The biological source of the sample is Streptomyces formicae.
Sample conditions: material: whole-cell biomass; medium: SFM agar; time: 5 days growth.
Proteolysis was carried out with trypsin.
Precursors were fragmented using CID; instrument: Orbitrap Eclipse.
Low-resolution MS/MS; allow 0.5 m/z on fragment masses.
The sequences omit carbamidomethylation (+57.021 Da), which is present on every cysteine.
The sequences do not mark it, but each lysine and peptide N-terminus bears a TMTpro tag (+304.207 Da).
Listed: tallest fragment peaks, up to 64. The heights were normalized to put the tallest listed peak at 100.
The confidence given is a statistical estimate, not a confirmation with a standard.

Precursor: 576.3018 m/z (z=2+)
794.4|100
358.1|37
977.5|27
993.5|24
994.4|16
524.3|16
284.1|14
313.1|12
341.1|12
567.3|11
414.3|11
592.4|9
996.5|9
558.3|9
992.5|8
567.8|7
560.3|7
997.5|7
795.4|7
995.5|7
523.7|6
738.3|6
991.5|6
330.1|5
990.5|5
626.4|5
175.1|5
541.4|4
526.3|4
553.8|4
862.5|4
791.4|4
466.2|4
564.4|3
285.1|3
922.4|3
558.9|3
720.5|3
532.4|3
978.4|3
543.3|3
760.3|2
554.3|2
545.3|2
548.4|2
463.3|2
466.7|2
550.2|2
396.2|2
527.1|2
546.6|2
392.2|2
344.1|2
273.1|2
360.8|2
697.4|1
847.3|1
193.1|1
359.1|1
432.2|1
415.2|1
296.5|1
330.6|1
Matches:
1) SAEQAADR: 99%
PTMs: only the fixed ones
Elemental formula: C40[13C]7H79N13[15N]2O18
Calculated monoisotopic mass: 1150.5903 Da
Intensity explained: 20%
Backbone bonds with an ion: 7 of 7
Protein match: Protein acetyltransferase (KY5_7217, A0A291QLA6)
Residues: 57-64
Order not fixed by the main ion series: none
Fragment annotation: {"b7": 977.5, "p-H2O++": 567.3, "y4-H2O": 414.3, "b3": 592.4, "y5": 560.3, "y1": 175.1, "b6": 862.5, "b5": 791.4, "a3": 564.4, "b4": 720.5, "b7 iso1": 978.4, "y5-NH3": 543.3, "y7": 760.3, "b2": 463.3}